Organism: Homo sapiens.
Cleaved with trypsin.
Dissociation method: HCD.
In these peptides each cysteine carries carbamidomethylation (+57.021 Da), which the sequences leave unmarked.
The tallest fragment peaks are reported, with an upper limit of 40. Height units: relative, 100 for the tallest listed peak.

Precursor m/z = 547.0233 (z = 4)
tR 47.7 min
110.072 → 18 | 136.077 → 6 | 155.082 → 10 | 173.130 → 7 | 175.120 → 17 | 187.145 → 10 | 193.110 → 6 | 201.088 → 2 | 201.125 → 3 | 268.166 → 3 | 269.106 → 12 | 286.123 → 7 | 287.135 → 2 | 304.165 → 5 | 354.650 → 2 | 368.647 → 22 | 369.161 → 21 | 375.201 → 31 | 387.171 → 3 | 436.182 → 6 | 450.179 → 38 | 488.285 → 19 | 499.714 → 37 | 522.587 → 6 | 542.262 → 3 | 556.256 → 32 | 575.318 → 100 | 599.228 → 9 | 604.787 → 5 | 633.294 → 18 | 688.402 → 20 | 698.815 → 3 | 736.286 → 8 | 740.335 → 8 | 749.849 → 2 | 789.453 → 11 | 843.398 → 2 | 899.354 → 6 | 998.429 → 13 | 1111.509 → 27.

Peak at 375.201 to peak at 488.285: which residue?
That is a gap of 113.084, so it matches leucine or isoleucine (L/I) (residue mass 113.084).

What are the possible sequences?
HMGASDHYVLPGMTLSLAER
Probability: 99%

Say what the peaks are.
* 110.072 = immonium H
* 136.077 = immonium Y
* 155.082 = int. PG
* 173.130 = int. LS-CO
* 175.120 = y1
* 201.088 = int. AE
* 201.125 = int. LS
* 268.166 = int. LPG
* 269.106 = b2
* 286.123 = int. PGM
* 287.135 = y2-NH3
* 304.165 = y2
* 368.647 = b7^2+
* 375.201 = y3
* 387.171 = int. PGMT
* 450.179 = b8^2+
* 488.285 = y4
* 499.714 = b9^2+
* 556.256 = b10^2+
* 575.318 = y5
* 599.228 = b6
* 604.787 = b11^2+
* 633.294 = b12^2+
* 688.402 = y6
* 698.815 = b13^2+
* 736.286 = b7
* 740.335 = b14-H2O^2+
* 789.453 = y7
* 899.354 = b8
* 998.429 = b9
* 1111.509 = b10

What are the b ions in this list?
b2, b6, b7, b8, b9, b10, b11, b12 and b13.

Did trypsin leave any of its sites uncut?
There are none.

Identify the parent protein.
N-acetylaspartate synthetase (NAT8L, Q8N9F0), residues 266 to 285.